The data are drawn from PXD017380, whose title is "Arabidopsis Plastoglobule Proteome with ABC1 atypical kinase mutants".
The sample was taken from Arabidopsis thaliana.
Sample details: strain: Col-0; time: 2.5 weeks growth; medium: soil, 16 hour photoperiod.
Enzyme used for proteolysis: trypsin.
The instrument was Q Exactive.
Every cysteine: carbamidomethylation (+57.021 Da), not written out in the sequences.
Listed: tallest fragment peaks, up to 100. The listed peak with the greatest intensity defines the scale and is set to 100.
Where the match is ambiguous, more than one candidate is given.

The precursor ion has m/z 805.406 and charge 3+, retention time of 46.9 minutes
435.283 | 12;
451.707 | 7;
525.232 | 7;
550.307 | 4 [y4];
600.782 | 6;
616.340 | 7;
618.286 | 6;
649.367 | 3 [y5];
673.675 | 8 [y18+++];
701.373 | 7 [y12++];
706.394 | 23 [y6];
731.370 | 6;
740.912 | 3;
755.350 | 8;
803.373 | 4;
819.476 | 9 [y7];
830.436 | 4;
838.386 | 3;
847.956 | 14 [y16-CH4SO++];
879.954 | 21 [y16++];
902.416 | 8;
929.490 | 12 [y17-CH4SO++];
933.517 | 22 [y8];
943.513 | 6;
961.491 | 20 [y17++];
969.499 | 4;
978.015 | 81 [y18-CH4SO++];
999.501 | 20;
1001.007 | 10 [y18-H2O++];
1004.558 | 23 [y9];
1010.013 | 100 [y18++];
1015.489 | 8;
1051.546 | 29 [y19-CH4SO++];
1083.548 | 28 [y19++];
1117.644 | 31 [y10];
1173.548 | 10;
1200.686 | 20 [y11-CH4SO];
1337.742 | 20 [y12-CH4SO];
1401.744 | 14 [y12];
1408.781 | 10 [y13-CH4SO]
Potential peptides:
  TFFPYSQAAHM[Oxidation]LANLGVDLFR | firm
Theoretical neutral mass: 2413.1889 Da
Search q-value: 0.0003
Observed mass: 2413.196 Da
Order not fixed by the main ion series: T1-F2, S6-A9, H10-M11, D18-R21